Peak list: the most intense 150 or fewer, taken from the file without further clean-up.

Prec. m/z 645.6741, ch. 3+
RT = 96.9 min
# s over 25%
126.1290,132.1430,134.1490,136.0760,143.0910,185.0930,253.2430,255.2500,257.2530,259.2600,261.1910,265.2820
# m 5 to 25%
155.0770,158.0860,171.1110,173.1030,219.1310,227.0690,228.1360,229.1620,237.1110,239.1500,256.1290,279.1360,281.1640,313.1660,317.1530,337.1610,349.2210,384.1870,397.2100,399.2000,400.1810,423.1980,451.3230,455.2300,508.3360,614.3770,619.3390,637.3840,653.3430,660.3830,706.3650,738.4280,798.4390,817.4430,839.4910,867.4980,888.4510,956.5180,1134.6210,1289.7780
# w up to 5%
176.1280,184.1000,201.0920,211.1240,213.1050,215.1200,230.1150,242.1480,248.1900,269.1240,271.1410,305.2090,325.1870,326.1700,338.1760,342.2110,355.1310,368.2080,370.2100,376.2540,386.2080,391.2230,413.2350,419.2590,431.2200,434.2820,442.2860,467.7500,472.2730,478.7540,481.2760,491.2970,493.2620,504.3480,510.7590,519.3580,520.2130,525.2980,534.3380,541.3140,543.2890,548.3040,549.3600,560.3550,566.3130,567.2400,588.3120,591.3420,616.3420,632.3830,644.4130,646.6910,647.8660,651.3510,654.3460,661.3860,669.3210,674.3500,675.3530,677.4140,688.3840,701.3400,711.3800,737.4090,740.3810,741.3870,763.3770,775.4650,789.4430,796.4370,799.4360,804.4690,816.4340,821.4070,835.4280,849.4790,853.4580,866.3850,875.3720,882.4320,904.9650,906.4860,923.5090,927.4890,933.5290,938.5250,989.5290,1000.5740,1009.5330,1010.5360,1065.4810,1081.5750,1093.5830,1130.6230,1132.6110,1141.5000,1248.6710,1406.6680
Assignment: [Acetyl]-AAAAGAVAASAASGQTEGK[TMTpro], probable
Modified residues: acetylation on the N-terminus and a TMTpro tag on K19; Calculated mass: 1934.0030 Da; Intensity explained: 25%; Bonds covered: 10 of 18; Precursor neutral mass: 1934.000 Da; Order not shown by the fragments: A1-A2, A4-G5, V7-A11, A12-S13, G14-Q15
Fragment annotation: 451.3230 -> y1, 508.3360 -> y2, 637.3840 -> y3, 738.4280 -> y4, 923.5090 -> y6, 1081.5750 -> y8, 185.0930 -> b2, 256.1290 -> b3, 384.1870 -> b5, 455.2300 -> b6, 849.4790 -> y5-NH3, 906.4860 -> y6-NH3, 1134.6210 -> y9-H2O, 228.1360 -> a3, 126.1290 -> reporter, 132.1430 -> reporter, 134.1490 -> reporter

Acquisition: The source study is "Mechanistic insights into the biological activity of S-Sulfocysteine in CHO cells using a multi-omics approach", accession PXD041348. Taxon: Cricetulus griseus. The sample: run type: fraction series; strain: CHO-K1 GS; material: cells; extract: tryptic peptides, high pH reversed-phase fraction; fraction: fraction 2. The enzyme used for digestion was trypsin. The instrument was timsTOF Pro.